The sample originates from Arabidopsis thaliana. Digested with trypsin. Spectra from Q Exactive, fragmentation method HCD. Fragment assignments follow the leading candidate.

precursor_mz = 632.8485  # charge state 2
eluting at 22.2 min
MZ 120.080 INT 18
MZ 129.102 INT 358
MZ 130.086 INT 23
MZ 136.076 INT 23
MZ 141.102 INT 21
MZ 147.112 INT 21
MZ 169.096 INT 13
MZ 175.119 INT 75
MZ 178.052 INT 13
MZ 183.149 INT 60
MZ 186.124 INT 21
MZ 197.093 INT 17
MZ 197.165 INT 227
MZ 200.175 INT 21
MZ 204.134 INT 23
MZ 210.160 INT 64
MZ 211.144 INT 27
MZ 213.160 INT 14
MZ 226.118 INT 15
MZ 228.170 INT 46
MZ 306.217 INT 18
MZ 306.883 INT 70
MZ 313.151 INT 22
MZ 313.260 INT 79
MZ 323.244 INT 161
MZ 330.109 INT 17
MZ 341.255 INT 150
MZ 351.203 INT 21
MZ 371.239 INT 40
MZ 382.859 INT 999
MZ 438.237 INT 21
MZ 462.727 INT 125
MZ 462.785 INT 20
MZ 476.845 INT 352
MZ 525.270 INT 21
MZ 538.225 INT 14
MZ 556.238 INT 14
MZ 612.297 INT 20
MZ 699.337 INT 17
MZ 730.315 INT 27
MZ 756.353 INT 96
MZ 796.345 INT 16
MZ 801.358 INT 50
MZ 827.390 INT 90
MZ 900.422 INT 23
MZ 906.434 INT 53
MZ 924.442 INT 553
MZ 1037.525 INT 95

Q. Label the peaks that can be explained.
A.
mz,ion
147.112,y1
204.134,y2
351.203,y3
438.237,y4
525.270,y5
612.297,y6
699.337,y7
756.353,y8
827.390,y9
924.442,y10
462.727,y10^2
1037.525,y11
228.170,b2
341.255,b3
129.102,y1-H2O
130.086,y1-NH3
186.124,y2-H2O
906.434,y10-H2O
210.160,b2-H2O
211.144,b2-NH3
323.244,b3-H2O
200.175,a2
313.260,a3
141.102,int(PA-CO)
169.096,int(PA)
213.160,int(VI)
226.118,int(PAG)
313.151,int(PAGS)
120.080,imm F

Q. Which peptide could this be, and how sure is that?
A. {"KVIPAGSSSSFGK": "99%"}

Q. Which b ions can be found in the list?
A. b2 and b3.